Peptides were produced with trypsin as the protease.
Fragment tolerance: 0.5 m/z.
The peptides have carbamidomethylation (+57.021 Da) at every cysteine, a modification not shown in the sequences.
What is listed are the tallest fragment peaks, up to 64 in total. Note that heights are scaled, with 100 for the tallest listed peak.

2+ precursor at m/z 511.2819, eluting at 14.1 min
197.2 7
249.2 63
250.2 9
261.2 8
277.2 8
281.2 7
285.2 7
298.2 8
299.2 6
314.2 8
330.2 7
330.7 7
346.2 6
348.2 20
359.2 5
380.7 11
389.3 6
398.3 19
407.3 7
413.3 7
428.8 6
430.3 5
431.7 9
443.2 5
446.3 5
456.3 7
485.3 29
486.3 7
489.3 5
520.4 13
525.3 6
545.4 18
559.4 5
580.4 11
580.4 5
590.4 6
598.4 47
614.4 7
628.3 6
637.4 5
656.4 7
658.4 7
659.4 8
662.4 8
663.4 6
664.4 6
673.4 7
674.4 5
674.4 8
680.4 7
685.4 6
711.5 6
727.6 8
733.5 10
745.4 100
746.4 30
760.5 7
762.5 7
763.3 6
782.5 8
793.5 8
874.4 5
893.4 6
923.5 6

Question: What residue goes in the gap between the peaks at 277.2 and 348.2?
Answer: The interval measures 71.0 and matches alanine (A), residue mass 71.0.

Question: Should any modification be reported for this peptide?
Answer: None to report.

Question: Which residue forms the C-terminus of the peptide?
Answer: Glutamate [E].

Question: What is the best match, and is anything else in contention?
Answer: YLAEVGKIE, 0.99

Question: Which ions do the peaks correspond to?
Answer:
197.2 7 none
249.2 63 a2+
250.2 9 none
261.2 8 y2+
277.2 8 b2+
281.2 7 none
285.2 7 none
298.2 8 none
299.2 6 none
314.2 8 none
330.2 7 b3-H2O+
330.7 7 none
346.2 6 none
348.2 20 b3+
359.2 5 none
380.7 11 none
389.3 6 y3+
398.3 19 none
407.3 7 none
413.3 7 none
428.8 6 none
430.3 5 none
431.7 9 none
443.2 5 none
446.3 5 y4+
456.3 7 none
485.3 29 none
486.3 7 none
489.3 5 none
520.4 13 none
525.3 6 none
545.4 18 y5+
559.4 5 none
580.4 11 none
580.4 5 none
590.4 6 none
598.4 47 none
614.4 7 none
628.3 6 none
637.4 5 none
656.4 7 y6-H2O+
658.4 7 none
659.4 8 none
662.4 8 none
663.4 6 none
664.4 6 none
673.4 7 none
674.4 5 none
674.4 8 y6+
680.4 7 none
685.4 6 none
711.5 6 none
727.6 8 none
733.5 10 a7+
745.4 100 y7+
746.4 30 y7+ M+1
760.5 7 none
762.5 7 none
763.3 6 none
782.5 8 none
793.5 8 none
874.4 5 none
893.4 6 none
923.5 6 none

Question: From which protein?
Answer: High-affinity hexose transporter HXT6 (HXT6, P39003), residues 262 to 270; it is shared, with other genes numbering 1.

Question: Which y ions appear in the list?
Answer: y2, y3, y4, y5, y6 and y7.

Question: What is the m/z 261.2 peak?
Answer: The signal at m/z 261.2 is annotated y2+: the last 2 residues (IE), charge 1+.

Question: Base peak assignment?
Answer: The peak at m/z 745.4 is assigned to y7+, which represents the last 7 residues (AEVGKIE), charge 1+.